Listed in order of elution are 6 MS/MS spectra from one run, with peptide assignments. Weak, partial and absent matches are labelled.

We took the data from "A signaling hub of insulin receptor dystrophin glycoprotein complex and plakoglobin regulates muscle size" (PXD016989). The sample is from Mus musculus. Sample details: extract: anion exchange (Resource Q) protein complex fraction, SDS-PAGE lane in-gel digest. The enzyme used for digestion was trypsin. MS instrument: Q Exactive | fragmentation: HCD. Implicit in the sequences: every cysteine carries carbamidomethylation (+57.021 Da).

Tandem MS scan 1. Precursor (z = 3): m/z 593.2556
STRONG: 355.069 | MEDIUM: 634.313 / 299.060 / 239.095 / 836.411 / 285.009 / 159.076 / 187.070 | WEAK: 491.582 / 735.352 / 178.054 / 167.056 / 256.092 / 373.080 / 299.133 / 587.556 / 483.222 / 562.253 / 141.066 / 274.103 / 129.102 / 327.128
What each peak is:
634.31  y7
735.35  y8 +T
836.41  y9 +T
187.07  b2 +AD
274.10  b3 +S
129.10  y1-H2O
483.22  y10-H2O++
562.25  y12-H2O++
256.09  b3-H2O
327.13  b4-H2O
159.08  a2
Peptide call: ADSAEYSAM(+15.99)TTGGQSSAK
Probability correct: 0.90

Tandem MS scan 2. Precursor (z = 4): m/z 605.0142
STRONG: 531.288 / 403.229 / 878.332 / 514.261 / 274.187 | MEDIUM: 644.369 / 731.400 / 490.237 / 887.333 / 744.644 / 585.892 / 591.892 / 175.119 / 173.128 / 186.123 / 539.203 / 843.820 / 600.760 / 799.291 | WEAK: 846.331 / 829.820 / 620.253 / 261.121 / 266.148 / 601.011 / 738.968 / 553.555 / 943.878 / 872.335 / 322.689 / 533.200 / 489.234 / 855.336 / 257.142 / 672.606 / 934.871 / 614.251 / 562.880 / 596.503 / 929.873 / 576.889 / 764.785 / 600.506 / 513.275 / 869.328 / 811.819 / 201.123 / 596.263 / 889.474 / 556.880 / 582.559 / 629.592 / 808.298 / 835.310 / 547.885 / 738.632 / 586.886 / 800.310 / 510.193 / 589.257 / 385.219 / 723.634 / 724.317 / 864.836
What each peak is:
175.12  y1 +R
531.29  y4 +LQD
266.15  y4++
731.40  y6 +LS
843.82  b14++
943.88  b16++ +LS
513.28  y4-H2O
514.26  y4-NH3
257.14  y4-H2O++
724.32  y12-NH3++
533.20  b9-NH3++
835.31  b14-NH3++
934.87  b16-H2O++
600.51  precursor-H2O++++
600.76  precursor-NH3++++
601.01  precursor-NH3++++ 13C
Peptide call: DDFRGQM(+15.99)SEITDDCLSLQDR
Probability correct: 0.55

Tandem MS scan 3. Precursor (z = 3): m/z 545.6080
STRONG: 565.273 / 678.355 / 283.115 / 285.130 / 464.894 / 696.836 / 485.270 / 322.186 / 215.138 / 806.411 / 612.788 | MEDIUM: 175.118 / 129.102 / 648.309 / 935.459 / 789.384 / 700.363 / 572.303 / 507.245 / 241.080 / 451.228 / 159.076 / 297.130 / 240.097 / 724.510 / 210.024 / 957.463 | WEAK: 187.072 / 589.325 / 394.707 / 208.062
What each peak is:
175.12  y1 +R
322.19  y2 +F
451.23  y3 +E
565.27  y4 +N
678.36  y5 +L
806.41  y6 +Q
935.46  y7 +E
187.07  b2 +DA
485.27  b5 +KGL
572.30  b6 +S
700.36  b7 +Q
957.46  b9 +EQ
789.38  y6-NH3
394.71  y6-H2O++
648.31  b12-H2O++
159.08  a2
Peptide call: DAKGLSQEQLNEFR
Probability correct: 0.99

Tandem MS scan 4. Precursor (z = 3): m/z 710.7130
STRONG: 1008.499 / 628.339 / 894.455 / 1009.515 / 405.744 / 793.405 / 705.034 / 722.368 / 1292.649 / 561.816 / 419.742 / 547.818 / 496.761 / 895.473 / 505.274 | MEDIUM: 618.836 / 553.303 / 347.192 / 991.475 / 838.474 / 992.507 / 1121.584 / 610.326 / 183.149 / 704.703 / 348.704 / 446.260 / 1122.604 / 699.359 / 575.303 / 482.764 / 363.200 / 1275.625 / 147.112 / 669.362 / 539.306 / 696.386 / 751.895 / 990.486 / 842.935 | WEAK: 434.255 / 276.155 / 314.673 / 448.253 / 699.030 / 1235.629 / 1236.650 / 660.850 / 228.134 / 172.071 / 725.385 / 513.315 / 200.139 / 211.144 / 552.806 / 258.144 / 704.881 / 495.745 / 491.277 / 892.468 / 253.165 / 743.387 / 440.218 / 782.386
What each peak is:
147.11  y1 +K
276.16  y2 +E
347.19  y3 +A
446.26  y4 +V
575.30  y5 +E
722.37  y6 +F
793.41  y7 +A
894.46  y8 +T
1008.50  y9 +N
1121.58  y10 +L
1235.63  y11 +N
1292.65  y12 +G
751.90  y14++ +PI
513.32  b4
628.34  b5 +D
314.67  b5++
725.39  b6 +P
363.20  b6++
838.47  b7 +I
419.74  b7++
448.25  b8++ +G
505.27  b9++ +N
561.82  b10++ +L
618.84  b11++ +N
669.36  b12++ +T
704.88  b13++ +A
842.94  b15++ +FE
892.47  b16++ +V
992.51  b18++ +AE
258.14  y2-H2O
990.49  y9-H2O
991.48  y9-NH3
495.75  y9-H2O++
1275.63  y12-NH3
743.39  y14-NH3++
253.17  b2-NH3
610.33  b5-H2O
496.76  b9-NH3++
552.81  b10-H2O++
553.30  b10-NH3++
660.85  b12-NH3++
704.70  precursor-H2O+++
705.03  precursor-NH3+++
172.07  int. GN
183.15  int. PI-CO
200.14  int. NL-CO
211.14  int. PI
228.13  int. NL
Peptide call: LRKDDPIGNLNTAFEVAEK
Probability correct: 0.99

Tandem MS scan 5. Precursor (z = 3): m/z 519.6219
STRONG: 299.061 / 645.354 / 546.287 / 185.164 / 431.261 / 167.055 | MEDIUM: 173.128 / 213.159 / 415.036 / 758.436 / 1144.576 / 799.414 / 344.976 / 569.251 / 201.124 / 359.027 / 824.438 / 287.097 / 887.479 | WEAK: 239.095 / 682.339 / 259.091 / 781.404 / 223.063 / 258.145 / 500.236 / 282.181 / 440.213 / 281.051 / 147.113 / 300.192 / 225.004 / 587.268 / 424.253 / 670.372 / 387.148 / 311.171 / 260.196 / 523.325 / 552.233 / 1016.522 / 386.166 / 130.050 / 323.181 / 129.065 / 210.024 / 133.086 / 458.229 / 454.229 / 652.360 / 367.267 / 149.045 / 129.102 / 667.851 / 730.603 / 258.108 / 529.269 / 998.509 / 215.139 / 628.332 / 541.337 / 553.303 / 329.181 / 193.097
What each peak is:
147.11  y1 +K
260.20  y2 +L
431.26  y4 +GN
546.29  y5 +D
645.35  y6 +V
323.18  y6++
758.44  y7 +I
887.48  y8 +E
1016.52  y9 +E
1144.58  y11 +GA
213.16  b2 +LV
300.19  b3 +S
541.34  b6 +IGA
670.37  b7 +E
799.41  b8 +E
129.10  y1-H2O
628.33  y6-NH3
998.51  y9-H2O
282.18  b3-H2O
523.33  b6-H2O
652.36  b7-H2O
781.40  b8-H2O
185.16  a2
129.07  int. GA
173.13  int. SI-CO
201.12  int. SI
258.11  int. GAE
258.15  int. SIG
259.09  int. EE
287.10  int. DGN
329.18  int. SIGA
386.17  int. VDGN
387.15  int. GAEE
Peptide call: LVSIGAEEIVDGNLK
Probability correct: 0.99

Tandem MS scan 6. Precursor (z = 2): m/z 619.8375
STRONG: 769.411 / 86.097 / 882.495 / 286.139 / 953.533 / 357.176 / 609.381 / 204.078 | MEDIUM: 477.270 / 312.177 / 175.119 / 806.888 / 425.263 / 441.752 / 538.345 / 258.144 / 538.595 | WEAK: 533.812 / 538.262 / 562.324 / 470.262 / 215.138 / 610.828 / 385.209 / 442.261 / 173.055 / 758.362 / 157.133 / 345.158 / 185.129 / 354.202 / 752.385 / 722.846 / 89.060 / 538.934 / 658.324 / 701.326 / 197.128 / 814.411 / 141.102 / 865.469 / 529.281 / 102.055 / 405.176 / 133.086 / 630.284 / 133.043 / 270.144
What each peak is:
175.12  y1 +R
312.18  y2 +H
425.26  y3 +I
538.35  y4 +L
609.38  y5 +A
769.41  y6 +C
385.21  y6++
882.50  y7 +L
441.75  y7++
953.53  y8 +A
477.27  y8++
533.81  y9++ +L
562.32  y10++ +G
173.06  b2 +DG
286.14  b3 +L
357.18  b4 +A
470.26  b5 +L
630.28  b6 +C
701.33  b7 +A
814.41  b8 +L
752.39  y6-NH3
865.47  y7-NH3
258.14  a3
442.26  a5
610.83  precursor-H2O++
157.13  int. LA-CO
185.13  int. LA
345.16  int. ALC
86.10  imm L/I
133.04  imm C(cam)
Peptide call: DGLALCALIHR
Probability correct: 0.99